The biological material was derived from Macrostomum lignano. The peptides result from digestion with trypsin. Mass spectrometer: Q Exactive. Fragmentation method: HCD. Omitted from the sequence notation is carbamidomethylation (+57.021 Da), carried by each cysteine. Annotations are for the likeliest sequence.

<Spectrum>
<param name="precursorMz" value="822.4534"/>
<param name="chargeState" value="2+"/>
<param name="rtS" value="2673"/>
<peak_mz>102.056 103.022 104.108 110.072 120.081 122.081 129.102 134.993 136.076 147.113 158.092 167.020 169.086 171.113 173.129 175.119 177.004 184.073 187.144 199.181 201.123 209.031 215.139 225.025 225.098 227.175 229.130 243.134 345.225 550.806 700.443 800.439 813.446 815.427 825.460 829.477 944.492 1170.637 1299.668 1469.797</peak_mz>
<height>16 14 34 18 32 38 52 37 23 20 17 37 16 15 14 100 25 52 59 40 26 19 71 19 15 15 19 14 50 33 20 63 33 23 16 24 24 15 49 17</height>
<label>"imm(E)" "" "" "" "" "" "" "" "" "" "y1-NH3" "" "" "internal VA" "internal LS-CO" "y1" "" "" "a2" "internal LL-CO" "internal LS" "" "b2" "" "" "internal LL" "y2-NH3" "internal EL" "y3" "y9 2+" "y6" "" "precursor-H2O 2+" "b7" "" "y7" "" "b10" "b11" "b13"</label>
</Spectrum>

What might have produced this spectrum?
TLLSERDELLEVAR [99%]

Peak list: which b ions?
b2, b7, b10, b11 and b13.

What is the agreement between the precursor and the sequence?
The m/z should be 822.4518 in theory, so the error is +2.0 ppm.

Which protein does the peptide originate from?
Paramyosin (A0A1I8I3Y4), residues 2329 to 2342 (not unique: other genes encoding it, 4).